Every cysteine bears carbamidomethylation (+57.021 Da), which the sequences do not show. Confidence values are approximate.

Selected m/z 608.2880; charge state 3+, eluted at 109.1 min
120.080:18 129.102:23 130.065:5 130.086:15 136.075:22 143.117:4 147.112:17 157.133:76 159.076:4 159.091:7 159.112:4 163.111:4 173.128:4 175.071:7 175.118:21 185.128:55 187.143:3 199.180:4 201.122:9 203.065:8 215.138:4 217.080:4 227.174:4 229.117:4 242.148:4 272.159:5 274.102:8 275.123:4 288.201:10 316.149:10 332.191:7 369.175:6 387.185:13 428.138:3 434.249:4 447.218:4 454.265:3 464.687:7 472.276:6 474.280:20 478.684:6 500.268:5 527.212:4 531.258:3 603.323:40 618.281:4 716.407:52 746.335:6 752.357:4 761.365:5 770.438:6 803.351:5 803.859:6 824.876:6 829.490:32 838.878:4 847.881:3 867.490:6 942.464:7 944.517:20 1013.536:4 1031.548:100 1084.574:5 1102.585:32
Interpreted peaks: y1-H2O = 129.102, y1 = 147.112, y1-NH3 = 130.086, y2-NH3 = 201.122, b2 = 203.065, Imm-W = 159.091, y4 = 332.191, a2 = 175.071, y9 = 867.490, y8 = 770.438, y14^2 = 761.365, y14-H2O^2 = 752.357, y9^2 = 434.249, y5 = 447.218
Matches:
1) DSVTLSWEPPLIDGGAK, carrying a calcium ion in place of two protons (+37.947 Da) at an undetermined site: 40%

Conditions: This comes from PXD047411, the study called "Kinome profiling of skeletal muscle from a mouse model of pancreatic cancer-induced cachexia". This sample is of Mus musculus origin. The study examines how pancreatic cancer-induced cachexia changes the active kinome of skeletal muscle. Mice received orthotopic pancreatic cancer cells or a sham surgery. Quadriceps muscle was collected when tumour-bearing mice showed cachexia and was profiled by kinase inhibitor bead enrichment and LC-MS/MS. Recorded for this sample: strain: C57BL/6J; material: quadriceps muscle; extract: multiplexed kinase inhibitor bead enrichment. The digesting enzyme was trypsin. Acquisition: HCD on Q Exactive HF.